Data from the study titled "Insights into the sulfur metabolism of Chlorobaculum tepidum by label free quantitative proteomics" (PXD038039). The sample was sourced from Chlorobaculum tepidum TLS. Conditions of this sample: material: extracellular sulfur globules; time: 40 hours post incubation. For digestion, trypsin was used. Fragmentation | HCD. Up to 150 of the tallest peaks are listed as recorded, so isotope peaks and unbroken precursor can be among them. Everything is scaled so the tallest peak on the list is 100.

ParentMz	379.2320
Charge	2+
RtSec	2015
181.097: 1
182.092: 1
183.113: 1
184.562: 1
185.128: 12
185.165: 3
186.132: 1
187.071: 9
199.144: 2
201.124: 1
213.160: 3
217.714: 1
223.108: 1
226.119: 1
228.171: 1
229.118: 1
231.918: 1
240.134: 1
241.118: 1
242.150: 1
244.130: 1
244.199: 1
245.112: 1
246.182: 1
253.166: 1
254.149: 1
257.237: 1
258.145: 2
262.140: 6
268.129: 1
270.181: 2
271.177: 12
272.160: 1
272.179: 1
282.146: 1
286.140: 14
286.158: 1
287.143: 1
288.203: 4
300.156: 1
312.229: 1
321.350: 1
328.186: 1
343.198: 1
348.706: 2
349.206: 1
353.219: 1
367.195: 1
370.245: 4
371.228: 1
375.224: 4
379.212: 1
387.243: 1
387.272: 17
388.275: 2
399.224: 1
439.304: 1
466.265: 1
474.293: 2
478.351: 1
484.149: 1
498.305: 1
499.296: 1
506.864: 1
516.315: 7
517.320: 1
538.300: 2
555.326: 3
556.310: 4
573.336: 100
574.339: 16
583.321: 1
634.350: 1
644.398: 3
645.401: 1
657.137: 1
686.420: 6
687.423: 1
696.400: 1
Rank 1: ALGEVLR
Confidence: very high
Runners-up: n/a
PTMs: none; Theoretical neutral mass: 756.4494 Da; Explained intensity: 84%; Bond coverage: 5 of 6; Protein match: Aconitate hydratase B (acn, Q8KEY9); Protein positions: 715-721; Taxon: Chlorobaculum tepidum; Residues the ladder does not order: L6-R7
Assignments: 185.128 b2, 185.165 internal VL-CO, 186.132 b2 13C, 187.071 internal GE, 201.124 internal EV-CO, 213.160 internal VL, 229.118 internal EV, 242.150 b3, 268.129 internal GEV-H2O, 271.177 y2-NH3, 272.179 y2-NH3 13C, 282.146 internal LGE-H2O, 286.140 internal GEV, 287.143 internal GEV 13C, 288.203 y2, 300.156 internal LGE, 370.245 y3-NH3, 387.272 y3, 388.275 y3 13C, 399.224 internal LGEV, 498.305 y4-H2O, 516.315 y4, 517.320 y4 13C, 555.326 y5-H2O, 556.310 y5-NH3, 573.336 y5, 574.339 y5 13C, 686.420 y6, 687.423 y6 13C